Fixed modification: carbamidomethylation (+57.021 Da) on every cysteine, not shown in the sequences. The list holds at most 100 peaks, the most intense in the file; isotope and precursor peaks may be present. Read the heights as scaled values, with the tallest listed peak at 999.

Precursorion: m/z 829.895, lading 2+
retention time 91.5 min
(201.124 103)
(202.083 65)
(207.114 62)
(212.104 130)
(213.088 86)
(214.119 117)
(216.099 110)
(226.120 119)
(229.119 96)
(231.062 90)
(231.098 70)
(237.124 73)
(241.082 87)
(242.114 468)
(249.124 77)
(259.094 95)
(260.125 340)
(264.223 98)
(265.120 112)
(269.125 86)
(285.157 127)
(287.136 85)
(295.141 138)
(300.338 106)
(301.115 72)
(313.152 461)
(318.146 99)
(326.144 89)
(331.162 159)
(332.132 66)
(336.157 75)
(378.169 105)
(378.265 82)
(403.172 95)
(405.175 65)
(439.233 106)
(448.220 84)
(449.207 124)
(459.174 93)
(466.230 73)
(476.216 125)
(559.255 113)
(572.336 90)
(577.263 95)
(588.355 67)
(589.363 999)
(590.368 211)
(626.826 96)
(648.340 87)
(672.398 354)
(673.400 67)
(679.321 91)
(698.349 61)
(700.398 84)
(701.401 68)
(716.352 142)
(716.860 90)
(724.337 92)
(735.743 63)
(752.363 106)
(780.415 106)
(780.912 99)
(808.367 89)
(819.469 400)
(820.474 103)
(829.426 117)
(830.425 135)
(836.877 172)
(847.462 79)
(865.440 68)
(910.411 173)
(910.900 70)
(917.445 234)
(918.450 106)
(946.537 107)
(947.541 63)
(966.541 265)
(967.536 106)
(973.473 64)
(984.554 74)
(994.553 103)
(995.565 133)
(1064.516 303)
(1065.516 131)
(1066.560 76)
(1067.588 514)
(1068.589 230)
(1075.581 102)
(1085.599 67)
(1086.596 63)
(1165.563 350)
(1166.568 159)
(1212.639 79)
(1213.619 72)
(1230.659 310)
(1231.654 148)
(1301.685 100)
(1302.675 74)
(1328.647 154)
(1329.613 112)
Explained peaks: internal PN = 212.104, internal YT-CO = 237.124, b3-H2O+ = 242.114, internal TF = 249.124, b3+ = 260.125, y2+ = 264.223, internal YT = 265.120, b4-H2O+ = 313.152, internal TAY-H2O = 318.146, b4+ = 331.162, internal TAY = 336.157, y3+ = 378.265, internal PNNI = 439.233, b5-H2O+ = 476.216, internal YTFF = 559.255, y5-NH3+ = 572.336, b6-H2O+ = 577.263, y5+ = 589.363, y5+ M+1 = 590.368, y6-H3PO4+ = 672.398, y6-H3PO4+ M+1 = 673.400, b7-H2O+ = 724.337, y6-H2O+ = 752.363, y7-H3PO4+ = 819.469, y7-H3PO4+ M+1 = 820.474, y7+ = 917.445, y7+ M+1 = 918.450, y8-H3PO4+ = 966.541, y8+ = 1064.516, y8+ M+1 = 1065.516, y9-H3PO4+ = 1067.588, y9-H3PO4+ M+1 = 1068.589, y9+ = 1165.563, y9+ M+1 = 1166.568, y10-H3PO4+ = 1230.659, y10-H3PO4+ M+1 = 1231.654, y11-H3PO4+ = 1301.685
Proposed peptide: TGTAYTFFT[Phospho]PNNIK[Label:2H(4)] (firm, 99%)
Calculated monoisotopic mass: 1657.7691 Da
Cleavages seen: 8 of 13
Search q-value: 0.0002
From protein: Probable ATP-dependent RNA helicase DDX5 (DDX5, P17844)
Protein positions: 438-451
Observed mass: 1657.775 Da
Residues whose order the peaks leave open: T1-T3, F8-T9, P10-N11, I13-K14

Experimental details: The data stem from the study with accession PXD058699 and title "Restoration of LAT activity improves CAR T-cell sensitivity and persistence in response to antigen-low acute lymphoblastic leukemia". Species: Homo sapiens. Conditions of this sample: strain: Jurkat (CD22BBz CAR clone) co-incubated with NALM6; material: cells; time: 15 min co-incubation; extract: phosphopeptides (TiO2 and Fe-NTA enrichment); fraction: high pH fraction 11. Proteins were cut into peptides with trypsin. Setup: Q Exactive HF-X, HCD.